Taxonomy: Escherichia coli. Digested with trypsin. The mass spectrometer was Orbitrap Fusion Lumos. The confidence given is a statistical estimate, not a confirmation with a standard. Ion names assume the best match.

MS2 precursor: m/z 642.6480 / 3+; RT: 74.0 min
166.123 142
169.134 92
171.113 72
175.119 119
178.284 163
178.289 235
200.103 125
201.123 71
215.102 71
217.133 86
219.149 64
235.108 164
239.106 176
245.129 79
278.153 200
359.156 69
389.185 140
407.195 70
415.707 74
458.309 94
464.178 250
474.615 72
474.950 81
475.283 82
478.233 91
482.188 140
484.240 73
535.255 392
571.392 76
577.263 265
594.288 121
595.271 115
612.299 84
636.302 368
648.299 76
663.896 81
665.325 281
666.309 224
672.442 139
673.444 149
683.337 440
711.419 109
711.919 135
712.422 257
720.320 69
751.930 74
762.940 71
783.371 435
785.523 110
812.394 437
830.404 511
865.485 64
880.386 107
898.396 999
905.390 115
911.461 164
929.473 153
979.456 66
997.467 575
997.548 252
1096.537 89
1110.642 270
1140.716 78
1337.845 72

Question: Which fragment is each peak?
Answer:
y2: 278.153
y3: 407.195
y4: 478.233
y5: 535.255
y6: 636.302
y7: 783.371
y8: 898.396
y9: 997.467
y10: 1096.537
b6: 612.299
b7: 683.337
b8: 830.404
b9: 929.473
y3-18: 389.185
y8-18: 880.386
y9-18: 979.456
b5-17: 482.188
b6-18: 594.288
b6-17: 595.271
b7-18: 665.325
b7-17: 666.309
b8-18: 812.394
b9-18: 911.461
int. VD: 215.102
int. TGAE: 359.156
int. PDGTI: 484.240

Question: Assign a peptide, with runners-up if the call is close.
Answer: QPDGTIAFVVDFTGAEMK
Confidence: high, 99%
Other candidates: none close

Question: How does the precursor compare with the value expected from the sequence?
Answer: Calculated m/z: 642.6486; error: -1.0 ppm.